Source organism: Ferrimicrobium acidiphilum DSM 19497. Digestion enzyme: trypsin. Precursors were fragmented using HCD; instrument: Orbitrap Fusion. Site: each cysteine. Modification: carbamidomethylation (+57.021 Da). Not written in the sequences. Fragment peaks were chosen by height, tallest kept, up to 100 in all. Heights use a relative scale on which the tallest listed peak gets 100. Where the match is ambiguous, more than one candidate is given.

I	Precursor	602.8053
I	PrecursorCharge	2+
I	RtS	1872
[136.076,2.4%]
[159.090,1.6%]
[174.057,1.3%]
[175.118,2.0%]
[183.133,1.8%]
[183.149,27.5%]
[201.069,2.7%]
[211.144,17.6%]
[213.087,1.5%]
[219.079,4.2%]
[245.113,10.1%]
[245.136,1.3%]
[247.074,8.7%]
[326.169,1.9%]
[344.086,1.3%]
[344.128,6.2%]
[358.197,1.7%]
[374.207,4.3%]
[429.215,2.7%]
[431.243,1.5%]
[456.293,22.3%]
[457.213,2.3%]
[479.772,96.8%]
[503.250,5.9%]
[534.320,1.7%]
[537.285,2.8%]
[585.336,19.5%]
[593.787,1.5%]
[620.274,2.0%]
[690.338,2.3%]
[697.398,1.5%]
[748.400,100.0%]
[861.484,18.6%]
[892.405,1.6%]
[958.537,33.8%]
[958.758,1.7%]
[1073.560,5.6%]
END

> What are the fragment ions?
175.118 = y1 +R, 456.293 = y4 +PIA, 585.336 = y5 +E, 748.400 = y6 +Y, 861.484 = y7 +I, 431.243 = y7^2, 958.537 = y8 +P, 479.772 = y8^2, 1073.560 = y9 +D, 537.285 = y9^2, 247.074 = b2 +MD, 344.128 = b3 +P, 457.213 = b4 +I, 620.274 = b5 +Y, 219.079 = a2, 429.215 = a4, 183.149 = int PI-CO, 211.144 = int PI, 213.087 = int DP, 326.169 = int DPI, 374.207 = int PIY, 503.250 = int PIYE, 136.076 = Y immonium

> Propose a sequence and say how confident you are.
MDPIYEPIAR [0.99]

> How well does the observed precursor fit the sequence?
The deviation from the calculated m/z of 602.8052 is +0.2 ppm.

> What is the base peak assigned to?
It is y6 at m/z 748.400: the last 6 residues (YEPIAR), charge 1+.

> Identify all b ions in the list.
b2, b3, b4 and b5.